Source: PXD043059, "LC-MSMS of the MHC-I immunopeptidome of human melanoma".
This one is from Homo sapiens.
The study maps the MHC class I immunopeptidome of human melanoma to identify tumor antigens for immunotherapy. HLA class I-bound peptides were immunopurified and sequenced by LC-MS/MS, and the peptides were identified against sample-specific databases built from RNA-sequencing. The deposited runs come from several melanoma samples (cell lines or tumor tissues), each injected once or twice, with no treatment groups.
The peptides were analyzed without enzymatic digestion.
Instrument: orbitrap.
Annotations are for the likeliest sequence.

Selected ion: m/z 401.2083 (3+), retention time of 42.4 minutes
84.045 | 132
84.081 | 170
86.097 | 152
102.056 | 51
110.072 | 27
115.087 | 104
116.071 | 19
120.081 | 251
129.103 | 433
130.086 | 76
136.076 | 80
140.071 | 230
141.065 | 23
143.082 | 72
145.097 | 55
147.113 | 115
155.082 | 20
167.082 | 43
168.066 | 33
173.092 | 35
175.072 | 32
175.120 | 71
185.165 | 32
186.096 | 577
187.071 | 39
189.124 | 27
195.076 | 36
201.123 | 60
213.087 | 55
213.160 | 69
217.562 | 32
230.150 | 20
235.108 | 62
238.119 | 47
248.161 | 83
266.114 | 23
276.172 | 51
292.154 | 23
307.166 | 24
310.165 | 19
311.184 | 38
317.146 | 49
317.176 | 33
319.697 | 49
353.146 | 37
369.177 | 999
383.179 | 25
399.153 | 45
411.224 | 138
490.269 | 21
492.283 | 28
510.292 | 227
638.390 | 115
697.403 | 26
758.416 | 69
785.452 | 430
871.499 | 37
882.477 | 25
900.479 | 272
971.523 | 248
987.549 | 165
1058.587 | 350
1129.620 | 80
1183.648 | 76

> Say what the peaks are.
147.113 y1 +K; 248.161 y2 +T; 411.224 y3 +Y; 510.292 y4 +V; 638.390 y5 +K; 319.697 y5++; 785.452 y6 +F; 900.479 y7 +D; 971.523 y8 +A; 129.103 y1-H2O; 130.086 y1-NH3; 230.150 y2-H2O; 116.071 y2-NH3++; 492.283 y4-H2O; 311.184 y5-NH3++; 882.477 y7-H2O; 213.087 b2-H2O; 399.153 b4-H2O; 102.056 a1; 490.269 internal DFKV; 84.045 E-H2O immonium; 84.081 K-NH3 immonium; 120.081 F immonium; 136.076 Y immonium

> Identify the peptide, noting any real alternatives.
ETADFKVYTK - 0.99

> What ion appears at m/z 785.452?
Identity of m/z 785.452: y6 - the last 6 residues (FKVYTK), charge 1+.